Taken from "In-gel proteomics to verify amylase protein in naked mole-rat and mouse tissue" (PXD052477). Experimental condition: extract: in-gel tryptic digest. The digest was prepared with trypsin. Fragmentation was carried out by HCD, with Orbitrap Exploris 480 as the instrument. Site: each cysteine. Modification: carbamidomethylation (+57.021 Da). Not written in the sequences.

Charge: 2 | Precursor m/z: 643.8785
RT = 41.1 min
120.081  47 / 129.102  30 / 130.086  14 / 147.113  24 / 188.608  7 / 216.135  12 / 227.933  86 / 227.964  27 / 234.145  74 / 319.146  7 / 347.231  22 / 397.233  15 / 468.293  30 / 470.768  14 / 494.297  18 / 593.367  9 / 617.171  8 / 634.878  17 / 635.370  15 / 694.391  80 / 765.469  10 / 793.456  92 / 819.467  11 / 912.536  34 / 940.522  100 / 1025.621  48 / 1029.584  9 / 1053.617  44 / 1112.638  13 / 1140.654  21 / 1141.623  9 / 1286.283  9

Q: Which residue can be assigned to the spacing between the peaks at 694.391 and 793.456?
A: Gap of 99.065 observed, consistent with residue mass 99.068 for valine (V).

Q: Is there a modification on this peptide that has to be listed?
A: No, there is none to report.

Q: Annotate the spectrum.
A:
940.522 b8
793.456 b7
694.391 b6
234.145 y2
1025.621 a9
120.081 immonium F
1053.617 b9
912.536 a8
129.102 y1-H2O
468.293 b4
147.113 y1
347.231 y3
1140.654 b10
494.297 y4
634.878 precursor-H2O 2+
635.370 precursor-NH3 2+
397.233 b7 2+
130.086 y1-NH3
470.768 b8 2+
1112.638 y10-H2O
216.135 y2-H2O
819.467 y7
593.367 y5
1029.584 y9

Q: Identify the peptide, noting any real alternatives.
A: RTPIPEVFLSK
Reliability: 0.99

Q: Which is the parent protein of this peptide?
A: Vitamin D-binding protein (GW7_21108, G5BE53, Heterocephalus glaber), residues 353 to 363 (not unique: other genes encoding it, 1).

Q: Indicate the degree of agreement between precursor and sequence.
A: The calculated m/z comes out at 643.8770, for an error of +2.3 ppm.

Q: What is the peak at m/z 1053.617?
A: m/z 1053.617 is assigned as b9, that is, the first 9 residues (RTPIPEVFL), charge 1+.